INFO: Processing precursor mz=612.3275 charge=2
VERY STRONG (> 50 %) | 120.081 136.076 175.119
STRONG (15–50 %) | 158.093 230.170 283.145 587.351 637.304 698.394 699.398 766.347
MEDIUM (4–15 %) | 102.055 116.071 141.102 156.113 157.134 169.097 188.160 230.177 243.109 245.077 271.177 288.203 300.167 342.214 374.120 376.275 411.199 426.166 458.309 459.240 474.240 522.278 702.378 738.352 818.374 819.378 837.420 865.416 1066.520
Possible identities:
1. (tmt)-YEN(deam)EVALR - 99%
Modifications: a TMT 6/10/11-plex tag on the N-terminus and deamidation on N3
Formula: C51[13C]4H87N12[15N]O18
Calculated mass: 1222.6397 Da
Share of listed intensity explained: 58%
Cleavages seen: 6 of 7
From protein: Keratin, type I cytoskeletal 10 (KRT10, P13645)
Protein's organism: Homo sapiens
Stretches of unproven order: Y1-E2
Explained peaks: 102.06 E immonium, 136.08 Y immonium, 158.09 y1-NH3, 175.12 y1, 230.17 intact tag, 245.08 int EN(deam), 271.18 y2-NH3, 288.20 y2, 342.21 y3-NH3, 374.12 int EN(deam)E, 458.31 y4, 522.28 b2, 587.35 y5, 637.30 b3, 702.38 y6, 738.35 a4, 766.35 b4, 837.42 a5, 865.42 b5

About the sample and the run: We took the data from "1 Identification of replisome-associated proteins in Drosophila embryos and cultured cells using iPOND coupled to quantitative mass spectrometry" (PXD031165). organism=Drosophila melanogaster. The sample: material: whole embryos; time: 3-5 h after egg laying (post-MZT); extract: iPOND streptavidin pull-down of EdU-labelled nascent chromatin; multiplexed conditions: EdU pulse and thymidine chase replicates. Proteins were subjected to digestion with trypsin. Fragmentation technique: HCD.